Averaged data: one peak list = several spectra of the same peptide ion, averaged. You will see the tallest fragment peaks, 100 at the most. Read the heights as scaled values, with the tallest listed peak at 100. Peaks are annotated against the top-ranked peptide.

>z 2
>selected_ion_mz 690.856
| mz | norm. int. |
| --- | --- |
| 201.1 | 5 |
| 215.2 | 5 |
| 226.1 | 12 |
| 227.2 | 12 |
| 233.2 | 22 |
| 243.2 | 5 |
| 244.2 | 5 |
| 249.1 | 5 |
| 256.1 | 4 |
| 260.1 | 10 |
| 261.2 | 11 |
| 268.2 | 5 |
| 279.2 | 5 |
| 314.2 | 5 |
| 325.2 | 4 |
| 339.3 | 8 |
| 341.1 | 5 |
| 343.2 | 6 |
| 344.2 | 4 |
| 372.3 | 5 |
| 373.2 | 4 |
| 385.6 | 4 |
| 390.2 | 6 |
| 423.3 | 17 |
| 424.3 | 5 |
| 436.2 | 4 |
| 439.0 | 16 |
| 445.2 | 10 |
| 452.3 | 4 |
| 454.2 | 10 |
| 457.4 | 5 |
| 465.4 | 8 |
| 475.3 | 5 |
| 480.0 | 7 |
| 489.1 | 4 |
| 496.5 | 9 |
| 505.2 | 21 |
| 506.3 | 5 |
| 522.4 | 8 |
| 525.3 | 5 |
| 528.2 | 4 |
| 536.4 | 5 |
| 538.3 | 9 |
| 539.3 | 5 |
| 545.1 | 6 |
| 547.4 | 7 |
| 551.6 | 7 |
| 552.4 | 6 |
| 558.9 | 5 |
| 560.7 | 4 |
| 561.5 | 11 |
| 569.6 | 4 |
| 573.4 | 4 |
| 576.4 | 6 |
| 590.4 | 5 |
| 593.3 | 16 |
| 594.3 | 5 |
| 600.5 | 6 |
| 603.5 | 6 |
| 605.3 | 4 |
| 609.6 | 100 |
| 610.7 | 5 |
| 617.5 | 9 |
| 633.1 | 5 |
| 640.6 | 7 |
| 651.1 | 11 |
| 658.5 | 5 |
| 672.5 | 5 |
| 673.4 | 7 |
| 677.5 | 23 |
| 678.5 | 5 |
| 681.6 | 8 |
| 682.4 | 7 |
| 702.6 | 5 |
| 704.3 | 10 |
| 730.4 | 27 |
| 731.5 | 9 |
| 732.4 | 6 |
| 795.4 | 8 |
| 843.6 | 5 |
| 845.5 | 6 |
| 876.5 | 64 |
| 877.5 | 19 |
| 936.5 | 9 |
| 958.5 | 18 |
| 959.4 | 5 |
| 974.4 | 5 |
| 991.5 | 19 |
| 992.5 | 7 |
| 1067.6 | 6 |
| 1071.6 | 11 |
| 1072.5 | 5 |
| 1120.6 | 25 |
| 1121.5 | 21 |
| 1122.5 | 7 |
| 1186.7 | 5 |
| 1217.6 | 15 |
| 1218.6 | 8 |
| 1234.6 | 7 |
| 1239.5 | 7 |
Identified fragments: a_2 at 233.2, y_2 at 260.1, b_2 at 261.2, y_3 at 423.3, y_3 isotope at 424.3, y_7++ at 439.0, y_8++ at 496.5, b_4 at 505.2, b_4 isotope at 506.3, y_4 at 538.3, y_10++ at 609.6, b_6 at 730.4, b_6 isotope at 731.5, y_7 at 876.5, y_7 isotope at 877.5, b_8 at 958.5, b_8 isotope at 959.4, y_8 at 991.5, y_8 isotope at 992.5, y_9 at 1120.6, y_10 at 1217.6, y_10 isotope at 1218.6, b_10 at 1234.6
Match: YPEDPKLDYIK (confidence 99%)
Mods: none | Calculated monoisotopic mass: 1379.6973 Da | From protein: Signal peptidase I (lepB, P00803) | Organism: Escherichia coli | Residues the ladder does not order: P5-K6

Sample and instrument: Sample species: Escherichia coli. Fragmentation | HCD. Fragment tolerance: 0.5 m/z.